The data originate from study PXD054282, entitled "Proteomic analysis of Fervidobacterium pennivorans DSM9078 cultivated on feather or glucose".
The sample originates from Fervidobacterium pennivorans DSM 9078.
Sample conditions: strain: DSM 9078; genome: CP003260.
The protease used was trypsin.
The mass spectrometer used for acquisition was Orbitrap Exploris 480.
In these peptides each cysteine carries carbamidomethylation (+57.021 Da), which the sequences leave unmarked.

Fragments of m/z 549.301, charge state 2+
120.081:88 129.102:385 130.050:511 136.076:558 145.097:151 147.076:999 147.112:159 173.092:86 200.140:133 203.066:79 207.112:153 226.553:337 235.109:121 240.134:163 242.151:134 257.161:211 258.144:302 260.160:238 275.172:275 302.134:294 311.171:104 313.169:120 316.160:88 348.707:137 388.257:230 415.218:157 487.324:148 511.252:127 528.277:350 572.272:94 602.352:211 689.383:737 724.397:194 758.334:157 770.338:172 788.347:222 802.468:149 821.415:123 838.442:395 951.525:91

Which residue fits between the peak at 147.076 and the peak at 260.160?
The two peaks differ by 113.084; this matches leucine or isoleucine (L/I), residue mass 113.084.

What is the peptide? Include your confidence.
* KLGDNPVNIQ, probability 0.99

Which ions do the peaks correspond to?
y1 at 147.08 | y2 at 260.16 | b5 at 528.28 | b6++ at 313.17 | b7 at 724.40 | b8 at 838.44 | b9 at 951.53 | y1-NH3 at 130.05 | y2-H2O at 242.15 | b5-NH3 at 511.25 | b8-NH3 at 821.42 | int NPV at 311.17